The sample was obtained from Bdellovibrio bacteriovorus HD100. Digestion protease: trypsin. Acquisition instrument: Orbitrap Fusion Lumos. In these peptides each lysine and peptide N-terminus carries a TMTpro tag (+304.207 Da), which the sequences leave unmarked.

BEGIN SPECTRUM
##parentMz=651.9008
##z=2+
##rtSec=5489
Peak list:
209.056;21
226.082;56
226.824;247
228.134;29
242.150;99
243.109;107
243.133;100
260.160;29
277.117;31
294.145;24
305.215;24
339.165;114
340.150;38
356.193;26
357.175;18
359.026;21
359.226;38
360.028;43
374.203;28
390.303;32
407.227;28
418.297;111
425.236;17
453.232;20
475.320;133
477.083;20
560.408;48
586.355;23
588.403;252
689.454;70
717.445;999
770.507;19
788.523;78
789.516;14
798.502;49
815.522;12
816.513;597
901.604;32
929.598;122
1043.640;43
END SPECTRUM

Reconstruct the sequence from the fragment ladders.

Neutral precursor mass: 1301.787 Da, from m/z 651.9008 at charge 2+.

Beginning at water plus a proton (19.018), read the y ions from the C-terminus:
y2 260.160: +241.142 = possibly L/I + Q (order not shown)
y3 374.203: +114.043 = N
y5 586.355: +212.152 = possibly L/I + V (order not shown)
From the final y ion to the full peptide (MH+): 716.44 = a gap that this step does not resolve

Series: b; read from: N-terminus; start: a proton (1.007):
b1 418.297: +417.290 = L/I with the terminal +304.21
b2 475.320: +57.023 = G
b3 588.403: +113.083 = L/I
b4 717.445: +129.042 = E
b5 816.513: +99.068 = V
b6 929.598: +113.085 = L/I
b7 1043.640: +114.042 = N
Beyond the last b ion, up to the whole peptide (MH+, less water): 241.14 = possibly L/I + Q (order not shown)

That gives LGLEVLN[241.142]; these steps do not settle the rest. Mass does not tell L from I, so L stands for either.

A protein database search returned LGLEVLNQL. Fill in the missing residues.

Gap 241.142 -> QL (241.143)
Calculated mass 1301.788 Da; observed 1301.787 Da.

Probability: 99%
Matched peaks:
228.13  internal LN
242.15  y2-H2O
243.11  internal NQ
243.13  y2-NH3
260.16  y2
305.22  intact tag
356.19  y3-H2O
357.18  y3-NH3
374.20  y3
390.30  a1
418.30  b1
475.32  b2
560.41  a3
586.36  y5
588.40  b3
689.45  a4
717.45  b4
788.52  a5
798.50  b5-H2O
816.51  b5
901.60  a6
929.60  b6
1043.64  b7